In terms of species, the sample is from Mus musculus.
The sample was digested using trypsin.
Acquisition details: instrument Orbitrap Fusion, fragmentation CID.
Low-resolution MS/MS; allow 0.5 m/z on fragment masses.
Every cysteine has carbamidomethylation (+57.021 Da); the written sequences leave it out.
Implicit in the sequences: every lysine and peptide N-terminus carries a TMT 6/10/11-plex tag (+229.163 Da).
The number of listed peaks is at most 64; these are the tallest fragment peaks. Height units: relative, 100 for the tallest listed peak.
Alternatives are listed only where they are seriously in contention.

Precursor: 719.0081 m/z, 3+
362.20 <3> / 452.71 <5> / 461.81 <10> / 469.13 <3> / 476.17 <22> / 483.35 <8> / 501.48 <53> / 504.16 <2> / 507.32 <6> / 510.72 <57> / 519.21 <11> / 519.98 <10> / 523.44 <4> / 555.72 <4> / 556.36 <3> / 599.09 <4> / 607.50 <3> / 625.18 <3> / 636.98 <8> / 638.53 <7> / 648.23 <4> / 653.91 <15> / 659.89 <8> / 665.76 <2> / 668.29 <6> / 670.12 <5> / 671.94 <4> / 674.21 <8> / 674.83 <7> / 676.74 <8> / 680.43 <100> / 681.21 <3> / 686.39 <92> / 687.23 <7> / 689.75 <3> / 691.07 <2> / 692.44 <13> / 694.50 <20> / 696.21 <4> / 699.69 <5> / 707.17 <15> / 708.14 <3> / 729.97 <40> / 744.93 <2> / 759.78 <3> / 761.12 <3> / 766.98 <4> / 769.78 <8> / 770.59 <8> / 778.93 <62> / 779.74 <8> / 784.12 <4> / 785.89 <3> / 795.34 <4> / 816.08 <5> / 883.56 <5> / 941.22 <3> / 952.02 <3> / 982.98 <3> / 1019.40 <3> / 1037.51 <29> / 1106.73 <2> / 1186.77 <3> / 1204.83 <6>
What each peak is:
ion	m/z
y2 +MK	507.32
y3 +M	638.53
y6 +GST	883.56
y8 +PG	1037.51
y8^2+	519.21
y10^2+ +RS(+79.97)	680.43
y12^2+ +PV	778.93
b4	696.21
b5 +V	795.34
b6^2+ +R	476.17
b9^2+ +S(+79.97)PG	636.98
y7-H2O^2+	461.81
b3-H3PO4	501.48
b7-H3PO4^2+	510.72
b11-H3PO4^2+	659.89
y12-H3PO4^2+ or y11^2+	729.97
precursor-H3PO4^3+	686.39
Proposed peptides:
- TST(+79.97)PVRS(+79.97)PGGSTMMK: 45%
- TS(+79.97)TPVRS(+79.97)PGGSTMMK: 30%
- T(+79.97)STPVRS(+79.97)PGGSTMMK: 15%
Protein: Paralemmin-1 (Palm, Q9Z0P4) | Residues: 151-165 | Taxon: Mus musculus